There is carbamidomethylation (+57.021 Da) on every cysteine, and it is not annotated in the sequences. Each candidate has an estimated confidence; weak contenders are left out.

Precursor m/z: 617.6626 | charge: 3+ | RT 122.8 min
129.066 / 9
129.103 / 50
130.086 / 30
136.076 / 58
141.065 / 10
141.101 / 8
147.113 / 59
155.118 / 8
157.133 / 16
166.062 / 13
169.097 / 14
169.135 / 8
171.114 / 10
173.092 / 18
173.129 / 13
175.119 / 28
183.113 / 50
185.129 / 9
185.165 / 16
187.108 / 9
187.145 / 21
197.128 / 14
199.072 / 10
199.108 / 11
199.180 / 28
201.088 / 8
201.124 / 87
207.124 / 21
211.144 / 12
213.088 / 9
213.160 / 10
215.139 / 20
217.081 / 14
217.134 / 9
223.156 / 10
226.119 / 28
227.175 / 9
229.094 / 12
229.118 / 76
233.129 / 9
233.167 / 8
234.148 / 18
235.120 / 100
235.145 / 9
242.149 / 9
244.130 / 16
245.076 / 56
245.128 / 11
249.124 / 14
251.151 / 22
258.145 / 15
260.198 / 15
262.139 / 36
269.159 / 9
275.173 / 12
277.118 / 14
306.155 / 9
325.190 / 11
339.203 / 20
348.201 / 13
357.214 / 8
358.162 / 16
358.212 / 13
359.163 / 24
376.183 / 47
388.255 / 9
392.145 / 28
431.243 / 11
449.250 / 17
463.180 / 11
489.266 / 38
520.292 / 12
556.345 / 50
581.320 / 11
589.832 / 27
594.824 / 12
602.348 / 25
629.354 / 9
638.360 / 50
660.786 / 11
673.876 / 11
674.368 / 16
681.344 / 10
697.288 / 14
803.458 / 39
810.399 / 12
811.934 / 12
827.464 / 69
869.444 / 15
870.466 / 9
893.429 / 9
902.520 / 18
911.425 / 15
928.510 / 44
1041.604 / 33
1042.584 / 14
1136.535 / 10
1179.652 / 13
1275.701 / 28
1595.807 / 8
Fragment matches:
201.124: a2
229.118: b2
827.464: y7
147.113: y1
129.103: y1-H2O
638.360: y11++
376.183: y3
928.510: y8
489.266: y4
262.139: y2
1041.604: y9
130.086: y1-NH3
1275.701: y11
392.145: int. DEF
589.832: y10++
602.348: y5
339.203: int. PQI
449.250: int. PHLT
358.162: b3
244.130: y2-H2O
869.444: y15++
348.201: int. PHL
811.934: y14++
463.180: int. DEFA
581.320: y10-NH3++
673.876: y12++
306.155: int. APH
629.354: y11-H2O++
Putative peptide: IDEFAPHLTPQILNDK
Probability: 0.99
Modifications: none; Elemental formula: C84H131N21O26; Calculated mass: 1849.9574 Da; Precursor error: +4.6 ppm; From protein: Protein kinase domain-containing protein (scyl-1, Q23215); Stretches of unproven order: P10-Q11

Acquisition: The study covers Caenorhabditis elegans and Homo sapiens. The digestion used trypsin. Instrument: Q Exactive HF (fragmentation by HCD).